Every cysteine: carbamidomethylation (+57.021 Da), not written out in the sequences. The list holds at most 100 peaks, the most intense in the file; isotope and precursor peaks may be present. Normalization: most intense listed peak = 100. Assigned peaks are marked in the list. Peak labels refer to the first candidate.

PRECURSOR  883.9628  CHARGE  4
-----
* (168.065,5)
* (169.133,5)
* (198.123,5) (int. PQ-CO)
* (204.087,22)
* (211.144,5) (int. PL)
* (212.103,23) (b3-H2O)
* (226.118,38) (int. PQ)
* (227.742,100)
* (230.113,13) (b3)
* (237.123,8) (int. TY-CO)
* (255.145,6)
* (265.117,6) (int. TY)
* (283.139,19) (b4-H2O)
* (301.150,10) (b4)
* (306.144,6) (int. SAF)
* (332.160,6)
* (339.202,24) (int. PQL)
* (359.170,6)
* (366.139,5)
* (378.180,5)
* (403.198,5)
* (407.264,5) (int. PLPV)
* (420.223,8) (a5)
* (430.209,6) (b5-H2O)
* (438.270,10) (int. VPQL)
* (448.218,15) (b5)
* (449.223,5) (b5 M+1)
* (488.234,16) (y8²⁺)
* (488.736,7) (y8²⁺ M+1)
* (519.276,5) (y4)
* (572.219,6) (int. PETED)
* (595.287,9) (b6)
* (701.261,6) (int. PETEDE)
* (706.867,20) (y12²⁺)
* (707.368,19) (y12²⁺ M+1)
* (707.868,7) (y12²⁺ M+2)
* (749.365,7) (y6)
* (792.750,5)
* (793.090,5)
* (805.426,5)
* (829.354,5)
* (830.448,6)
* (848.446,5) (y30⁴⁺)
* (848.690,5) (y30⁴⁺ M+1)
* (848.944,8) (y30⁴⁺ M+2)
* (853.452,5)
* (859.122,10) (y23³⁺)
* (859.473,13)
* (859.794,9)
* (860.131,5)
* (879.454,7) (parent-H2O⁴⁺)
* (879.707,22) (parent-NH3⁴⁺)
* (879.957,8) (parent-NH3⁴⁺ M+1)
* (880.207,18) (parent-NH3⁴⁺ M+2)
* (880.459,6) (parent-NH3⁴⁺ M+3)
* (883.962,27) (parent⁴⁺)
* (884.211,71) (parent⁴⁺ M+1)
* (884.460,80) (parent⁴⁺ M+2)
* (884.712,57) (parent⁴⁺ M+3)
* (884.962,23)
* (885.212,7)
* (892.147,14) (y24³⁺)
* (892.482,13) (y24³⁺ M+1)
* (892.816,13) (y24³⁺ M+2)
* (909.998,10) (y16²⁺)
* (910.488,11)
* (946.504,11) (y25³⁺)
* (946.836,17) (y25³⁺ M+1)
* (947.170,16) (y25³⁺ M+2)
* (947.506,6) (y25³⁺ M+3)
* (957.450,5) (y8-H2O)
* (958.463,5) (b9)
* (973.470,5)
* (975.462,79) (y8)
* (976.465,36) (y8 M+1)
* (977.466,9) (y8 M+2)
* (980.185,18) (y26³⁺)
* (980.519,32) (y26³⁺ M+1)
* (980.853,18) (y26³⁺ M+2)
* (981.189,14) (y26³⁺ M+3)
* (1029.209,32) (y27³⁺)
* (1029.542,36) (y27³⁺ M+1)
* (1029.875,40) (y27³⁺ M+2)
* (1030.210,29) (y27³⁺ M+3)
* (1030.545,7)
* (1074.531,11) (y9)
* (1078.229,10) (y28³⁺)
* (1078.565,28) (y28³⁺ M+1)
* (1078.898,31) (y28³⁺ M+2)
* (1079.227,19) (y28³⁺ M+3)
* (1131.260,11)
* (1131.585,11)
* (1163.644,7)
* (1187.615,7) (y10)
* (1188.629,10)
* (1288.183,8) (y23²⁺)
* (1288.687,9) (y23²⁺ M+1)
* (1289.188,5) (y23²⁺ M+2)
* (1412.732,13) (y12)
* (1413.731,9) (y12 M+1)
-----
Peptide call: AASAFFTYVSLNQEGKPLPVPQLVPETEDEKK, very strong
Monoisotopic mass: 3531.8137 Da
Precursor mass error: +2.4 ppm
Share of listed intensity explained: 80%
Neutral mass: 3531.822 Da

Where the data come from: The digest was prepared with trypsin. The data were collected using HCD fragmentation.